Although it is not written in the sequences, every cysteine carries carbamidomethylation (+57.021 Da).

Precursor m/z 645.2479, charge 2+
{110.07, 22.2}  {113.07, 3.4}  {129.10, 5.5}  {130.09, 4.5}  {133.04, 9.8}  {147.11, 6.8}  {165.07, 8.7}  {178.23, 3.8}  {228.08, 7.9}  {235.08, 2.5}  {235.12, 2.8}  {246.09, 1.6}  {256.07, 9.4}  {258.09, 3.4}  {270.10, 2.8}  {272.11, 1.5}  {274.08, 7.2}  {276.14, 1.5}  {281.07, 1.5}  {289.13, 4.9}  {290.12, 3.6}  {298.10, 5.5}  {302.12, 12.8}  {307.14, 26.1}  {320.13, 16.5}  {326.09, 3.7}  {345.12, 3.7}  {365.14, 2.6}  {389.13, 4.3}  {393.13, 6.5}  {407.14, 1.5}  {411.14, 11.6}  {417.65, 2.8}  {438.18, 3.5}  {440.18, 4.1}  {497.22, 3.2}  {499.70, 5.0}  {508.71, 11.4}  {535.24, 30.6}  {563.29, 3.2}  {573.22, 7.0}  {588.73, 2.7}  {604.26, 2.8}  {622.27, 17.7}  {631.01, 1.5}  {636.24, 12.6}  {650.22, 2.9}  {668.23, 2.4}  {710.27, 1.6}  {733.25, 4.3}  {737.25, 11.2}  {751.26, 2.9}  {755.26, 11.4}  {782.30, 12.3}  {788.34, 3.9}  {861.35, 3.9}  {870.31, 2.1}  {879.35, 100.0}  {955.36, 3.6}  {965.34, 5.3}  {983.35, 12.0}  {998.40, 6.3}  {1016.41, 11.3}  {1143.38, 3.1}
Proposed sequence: [Acetyl]-ACHPCSPMCK - high
Modified residues: acetylation on the N-terminus
Chemical formula: C50H80N16O16S4
Precursor mass error: -0.7 ppm
Protein match: Receptor tyrosine-protein kinase erbB-2 (ERBB2, P04626)
Residues: 191-200
Taxon: Homo sapiens
Observed mass: 1288.481 Da
Assigned peaks: y1 = 147.11; y2 = 307.14; y3 = 438.18; y4 = 535.24; y5 = 622.27; y6 = 782.30; y7 = 879.35; y7^2+ = 440.18; y8 = 1016.41; y8^2+ = 508.71; y9^2+ = 588.73; b2 = 274.08; b3 = 411.14; b5 = 668.23; b6 = 755.26; b8 = 983.35; b9 = 1143.38; y1-H2O = 129.10; y1-NH3 = 130.09; y2-H2O = 289.13; y2-NH3 = 290.12; y5-H2O = 604.26; y7-H2O = 861.35; y8-H2O = 998.40; y8-H2O^2+ = 499.70; b2-H2O = 256.07; b3-H2O = 393.13; b5-H2O = 650.22; b6-H2O = 737.25; b7-H2O^2+ = 417.65; b8-H2O = 965.34; a2 = 246.09; a8 = 955.36; p-H2O^2+ = 636.24; HP internal = 235.12; PC internal = 258.09; CH-CO internal = 270.10; CH internal = 298.10; PCS internal = 345.12; PMC internal = 389.13; PCSPM internal = 573.22; PCSPMC internal = 733.25; immonium H = 110.07; immonium C(cam) = 133.04

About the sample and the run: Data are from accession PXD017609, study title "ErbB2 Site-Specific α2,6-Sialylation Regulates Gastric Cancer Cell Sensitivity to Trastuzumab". Source species: Homo sapiens. The sample: material: ErbB2 immunoprecipitate, gel band. Proteins were subjected to digestion with trypsin. Mass spectrometer Orbitrap Fusion, fragmentation HCD.